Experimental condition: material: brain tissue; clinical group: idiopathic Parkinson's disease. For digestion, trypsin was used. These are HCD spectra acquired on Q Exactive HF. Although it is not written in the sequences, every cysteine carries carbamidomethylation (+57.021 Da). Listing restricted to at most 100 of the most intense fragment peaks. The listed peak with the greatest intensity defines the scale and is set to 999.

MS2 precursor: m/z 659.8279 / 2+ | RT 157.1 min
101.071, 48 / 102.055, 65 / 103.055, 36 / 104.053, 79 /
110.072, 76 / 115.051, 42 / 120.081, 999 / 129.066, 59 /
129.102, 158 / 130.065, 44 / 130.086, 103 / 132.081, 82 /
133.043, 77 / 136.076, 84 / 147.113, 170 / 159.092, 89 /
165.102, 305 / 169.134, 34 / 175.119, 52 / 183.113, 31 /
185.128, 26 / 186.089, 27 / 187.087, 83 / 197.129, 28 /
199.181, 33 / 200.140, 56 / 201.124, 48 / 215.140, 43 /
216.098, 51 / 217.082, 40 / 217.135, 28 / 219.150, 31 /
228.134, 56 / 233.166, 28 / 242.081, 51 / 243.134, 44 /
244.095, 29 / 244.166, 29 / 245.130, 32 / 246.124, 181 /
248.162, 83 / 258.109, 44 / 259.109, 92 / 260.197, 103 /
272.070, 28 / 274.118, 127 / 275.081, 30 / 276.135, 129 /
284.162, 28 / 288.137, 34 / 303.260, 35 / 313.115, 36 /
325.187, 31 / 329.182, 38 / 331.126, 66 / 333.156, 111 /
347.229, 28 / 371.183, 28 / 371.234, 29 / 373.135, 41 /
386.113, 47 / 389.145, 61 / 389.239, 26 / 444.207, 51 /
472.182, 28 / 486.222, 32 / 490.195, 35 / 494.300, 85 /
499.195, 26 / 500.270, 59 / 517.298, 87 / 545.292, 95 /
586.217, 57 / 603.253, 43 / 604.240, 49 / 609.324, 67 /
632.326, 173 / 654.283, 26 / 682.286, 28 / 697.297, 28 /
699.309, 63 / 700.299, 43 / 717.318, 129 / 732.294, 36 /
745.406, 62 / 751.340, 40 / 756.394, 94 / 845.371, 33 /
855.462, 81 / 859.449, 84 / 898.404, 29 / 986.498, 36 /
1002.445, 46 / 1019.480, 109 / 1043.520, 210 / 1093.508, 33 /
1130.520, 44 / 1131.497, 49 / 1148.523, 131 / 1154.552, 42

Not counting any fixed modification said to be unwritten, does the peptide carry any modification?
No, none.

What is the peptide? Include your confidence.
FQGMVFDFVTK (0.99)

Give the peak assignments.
{"imm(Q)": 101.071, "imm(M)": 104.053, "imm(F)": 120.081, "y1-H2O": 129.102, "y1-NH3": 130.086, "y1": 147.113, "y2": 248.162, "b2-NH3": 259.109, "b2": 276.135, "GMV internal": 288.137, "b3": 333.156, "y3": 347.229, "y4": 494.300, "y5": 609.324, "y6": 756.394, "y7": 855.462, "y8": 986.498, "y9": 1043.520}
Likely interfering peptide: SWDTNLIECNLDQELK [z=3] - y2 260.197, b2 274.118, b3 389.145, y3 389.239, b4 490.195, y4 517.298, b5 604.240, y5 632.326, b6 717.318, y6 745.406, y7 859.449, y8 1019.480, y9 1148.523